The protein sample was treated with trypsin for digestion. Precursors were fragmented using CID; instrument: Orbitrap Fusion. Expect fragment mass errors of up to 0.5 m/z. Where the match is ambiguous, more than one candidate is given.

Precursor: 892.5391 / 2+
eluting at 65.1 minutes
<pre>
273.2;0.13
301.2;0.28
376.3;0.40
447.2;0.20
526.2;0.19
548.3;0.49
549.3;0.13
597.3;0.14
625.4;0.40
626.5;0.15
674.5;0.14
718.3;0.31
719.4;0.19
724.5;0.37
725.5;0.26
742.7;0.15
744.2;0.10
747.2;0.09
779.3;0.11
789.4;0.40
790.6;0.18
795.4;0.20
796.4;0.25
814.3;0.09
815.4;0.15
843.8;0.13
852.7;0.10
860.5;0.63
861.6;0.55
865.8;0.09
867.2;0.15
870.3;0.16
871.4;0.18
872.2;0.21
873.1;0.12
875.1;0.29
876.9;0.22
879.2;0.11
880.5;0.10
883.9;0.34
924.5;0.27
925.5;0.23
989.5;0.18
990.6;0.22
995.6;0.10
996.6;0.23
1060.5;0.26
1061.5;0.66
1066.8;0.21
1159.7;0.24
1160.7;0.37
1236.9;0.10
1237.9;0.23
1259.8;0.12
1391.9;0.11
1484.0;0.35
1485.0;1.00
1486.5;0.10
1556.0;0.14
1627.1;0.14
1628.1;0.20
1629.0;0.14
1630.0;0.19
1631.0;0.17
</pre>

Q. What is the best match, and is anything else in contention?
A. (+229.16)-APQVVAEAAK(+42.01)TAK(+229.16) [99%]

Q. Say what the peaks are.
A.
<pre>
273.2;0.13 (a1)
301.2;0.28 (b1)
376.3;0.40 (y1)
447.2;0.20 (y2)
526.2;0.19 (b3)
548.3;0.49 (y3)
549.3;0.13 (y3 isotope)
597.3;0.14 (a4)
625.4;0.40 (b4)
626.5;0.15 (b4 isotope)
674.5;0.14 (unknown)
718.3;0.31 (y4)
719.4;0.19 (y4 isotope)
724.5;0.37 (b5)
725.5;0.26 (unknown)
742.7;0.15 (y12++)
744.2;0.10 (unknown)
747.2;0.09 (unknown)
779.3;0.11 (unknown)
789.4;0.40 (y5)
790.6;0.18 (y5 isotope)
795.4;0.20 (b6)
796.4;0.25 (unknown)
814.3;0.09 (unknown)
815.4;0.15 (unknown)
843.8;0.13 (unknown)
852.7;0.10 (unknown)
860.5;0.63 (y6)
861.6;0.55 (unknown)
865.8;0.09 (unknown)
867.2;0.15 (unknown)
870.3;0.16 (unknown)
871.4;0.18 (unknown)
872.2;0.21 (unknown)
873.1;0.12 (unknown)
875.1;0.29 (unknown)
876.9;0.22 (unknown)
879.2;0.11 (unknown)
880.5;0.10 (unknown)
883.9;0.34 (p-H2O++)
924.5;0.27 (b7)
925.5;0.23 (unknown)
989.5;0.18 (y7)
990.6;0.22 (unknown)
995.6;0.10 (b8)
996.6;0.23 (unknown)
1060.5;0.26 (y8)
1061.5;0.66 (unknown)
1066.8;0.21 (unknown)
1159.7;0.24 (y9)
1160.7;0.37 (unknown)
1236.9;0.10 (unknown)
1237.9;0.23 (unknown)
1259.8;0.12 (unknown)
1391.9;0.11 (unknown)
1484.0;0.35 (y12)
1485.0;1.00 (unknown)
1486.5;0.10 (unknown)
1556.0;0.14 (unknown)
1627.1;0.14 (unknown)
1628.1;0.20 (unknown)
1629.0;0.14 (unknown)
1630.0;0.19 (unknown)
1631.0;0.17 (unknown)
</pre>

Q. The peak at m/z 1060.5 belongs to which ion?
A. The signal at m/z 1060.5 is annotated y8: the last 8 residues (AEAAKTAK), charge 1+.

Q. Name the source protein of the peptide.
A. H/ACA ribonucleoprotein complex subunit DKC1 (DKC1, O60832), residues 434 to 446.

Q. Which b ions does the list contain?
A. b1, b3, b4, b5, b6, b7 and b8.

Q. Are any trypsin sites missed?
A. Count: 0.